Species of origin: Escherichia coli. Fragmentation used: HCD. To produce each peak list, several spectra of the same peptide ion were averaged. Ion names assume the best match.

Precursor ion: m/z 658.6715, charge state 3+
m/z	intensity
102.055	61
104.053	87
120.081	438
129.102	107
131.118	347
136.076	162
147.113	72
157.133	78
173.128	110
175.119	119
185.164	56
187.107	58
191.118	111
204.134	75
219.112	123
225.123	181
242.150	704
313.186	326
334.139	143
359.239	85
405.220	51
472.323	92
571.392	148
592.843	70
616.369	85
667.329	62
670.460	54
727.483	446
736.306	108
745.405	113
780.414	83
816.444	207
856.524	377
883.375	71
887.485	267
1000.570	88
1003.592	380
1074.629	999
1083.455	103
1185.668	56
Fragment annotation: 147.11 = y1 +K, 204.13 = y2 +G, 616.37 = y6, 745.41 = y7 +E, 816.44 = y8 +A, 887.49 = y9 +A, 1000.57 = y10 +L, 219.11 = b2 +FA, 334.14 = b3 +D, 129.10 = y1-18, 187.11 = y2-17, 191.12 = a2, 242.15 = ALG internal, 102.06 = imm E, 120.08 = imm F
Candidate: FADVAC(+28.99)AGPLLAAELDALGK
Confidence: 90%
Calculated mass: 1972.9928 Da
Matched intensity: 36%
From protein: Phosphoglycerate kinase (pgk, P0A799)
Protein's organism: Escherichia coli
Stretches of unproven order: F1-A2, V4-L10, L15-L18